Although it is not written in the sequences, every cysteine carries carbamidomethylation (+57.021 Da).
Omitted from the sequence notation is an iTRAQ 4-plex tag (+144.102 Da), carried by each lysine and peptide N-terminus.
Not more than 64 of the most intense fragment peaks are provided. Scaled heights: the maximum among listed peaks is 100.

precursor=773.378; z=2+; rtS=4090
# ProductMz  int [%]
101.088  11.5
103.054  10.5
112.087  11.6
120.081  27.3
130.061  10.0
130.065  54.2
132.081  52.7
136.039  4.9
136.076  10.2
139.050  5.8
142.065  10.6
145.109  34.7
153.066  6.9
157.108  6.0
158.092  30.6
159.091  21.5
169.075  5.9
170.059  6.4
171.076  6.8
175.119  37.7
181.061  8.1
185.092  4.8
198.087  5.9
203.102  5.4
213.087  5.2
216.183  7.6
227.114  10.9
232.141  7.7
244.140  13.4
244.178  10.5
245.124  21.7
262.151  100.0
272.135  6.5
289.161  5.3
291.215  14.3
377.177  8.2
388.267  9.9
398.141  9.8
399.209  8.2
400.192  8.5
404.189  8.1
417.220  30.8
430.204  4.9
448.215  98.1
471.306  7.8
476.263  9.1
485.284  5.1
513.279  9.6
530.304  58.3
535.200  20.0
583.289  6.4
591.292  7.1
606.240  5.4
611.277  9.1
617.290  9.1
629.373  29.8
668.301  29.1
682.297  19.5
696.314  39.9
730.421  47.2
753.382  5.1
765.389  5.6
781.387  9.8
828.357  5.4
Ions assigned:
y1 +R: 175.119
y2 +S: 262.151
y3 +N(+0.98): 377.177
y6 +FQI: 765.389
b1 +S: 232.141
b3 +TD: 448.215
b4 +Y: 611.277
b5 +G: 668.301
b6 +I: 781.387
y1-H2O: 157.108
y1-NH3: 158.092
y2-H2O: 244.140
y2-NH3: 245.124
b3-H2O: 430.204
imm(R-NH3): 112.087
imm(F): 120.081
imm(Y): 136.076
intact tag: 145.109
Best match: STDYGIFQIN(+0.98)SR
ID confidence: 0.90
Lower-ranked matches: none found
PTMs: deamidation on N10; Calculated mass: 1544.7593 Da; Matched intensity: 42%; Bond coverage: 8 of 11; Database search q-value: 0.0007; From protein: Lysozyme C (LYZ, P61626); Protein positions: 69-80; Measured neutral mass: 1544.741 Da; Stretches of unproven order: T2-D3, F7-I9

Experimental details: The specimen is from Homo sapiens. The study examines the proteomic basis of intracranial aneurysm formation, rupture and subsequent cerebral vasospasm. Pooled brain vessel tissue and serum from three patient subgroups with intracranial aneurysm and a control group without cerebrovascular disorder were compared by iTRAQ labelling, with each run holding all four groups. Pooled tissue disrupted in liquid nitrogen, lysed in 0.5% SDS/100 mM TEAB, BCA assay; serum pooled and depleted with MARS-14 column; iTRAQ labelling; LC-MS/MS on LTQ Orbitrap. Recorded for this sample: material: brain vessel tissue; groups in itraq mix: control and three intracranial aneurysm subgroups (pooled). The protease used was trypsin. MS instrument: LTQ Orbitrap | fragmentation: HCD.